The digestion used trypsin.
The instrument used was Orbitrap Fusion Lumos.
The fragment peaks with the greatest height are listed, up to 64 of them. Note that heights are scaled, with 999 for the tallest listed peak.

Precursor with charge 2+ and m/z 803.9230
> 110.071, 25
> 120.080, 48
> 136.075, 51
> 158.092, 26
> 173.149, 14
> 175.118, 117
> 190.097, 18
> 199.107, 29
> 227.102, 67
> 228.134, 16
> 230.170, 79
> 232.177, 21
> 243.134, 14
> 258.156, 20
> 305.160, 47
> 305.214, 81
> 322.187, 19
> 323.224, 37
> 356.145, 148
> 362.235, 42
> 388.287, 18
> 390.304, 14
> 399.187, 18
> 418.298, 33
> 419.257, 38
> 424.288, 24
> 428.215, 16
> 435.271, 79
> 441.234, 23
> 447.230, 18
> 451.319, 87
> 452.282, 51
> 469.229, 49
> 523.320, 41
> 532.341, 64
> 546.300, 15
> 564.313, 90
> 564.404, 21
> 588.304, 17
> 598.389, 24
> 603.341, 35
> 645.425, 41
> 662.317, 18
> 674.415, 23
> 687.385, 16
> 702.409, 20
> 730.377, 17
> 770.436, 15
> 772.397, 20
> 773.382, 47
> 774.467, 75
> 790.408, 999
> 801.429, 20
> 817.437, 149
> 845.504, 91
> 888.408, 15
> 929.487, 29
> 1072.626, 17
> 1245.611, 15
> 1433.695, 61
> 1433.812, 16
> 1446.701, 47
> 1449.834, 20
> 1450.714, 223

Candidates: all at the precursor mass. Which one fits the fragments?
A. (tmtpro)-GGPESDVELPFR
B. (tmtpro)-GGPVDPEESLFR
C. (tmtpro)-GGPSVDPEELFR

C, (tmtpro)-GGPSVDPEELFR.

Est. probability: 0.99
What each peak is: imm. F 120.08; y1-NH3 158.09; y1 175.12; internal-PE-CO 199.11; internal-PE 227.10; internal-EL 243.13; y2-NH3 305.16; whole tag 305.21; y2 322.19; internal-PEE 356.15; b1 362.24; internal-PSVD 399.19; b2 419.26; y3 435.27; internal-PEEL 469.23; y4-H2O 546.30; y4 564.31; b4 603.34; a5 674.42; b5 702.41; y6-H2O 772.40; y6-NH3 773.38; y6 790.41; b6 817.44; y7-NH3 888.41; y11 1245.61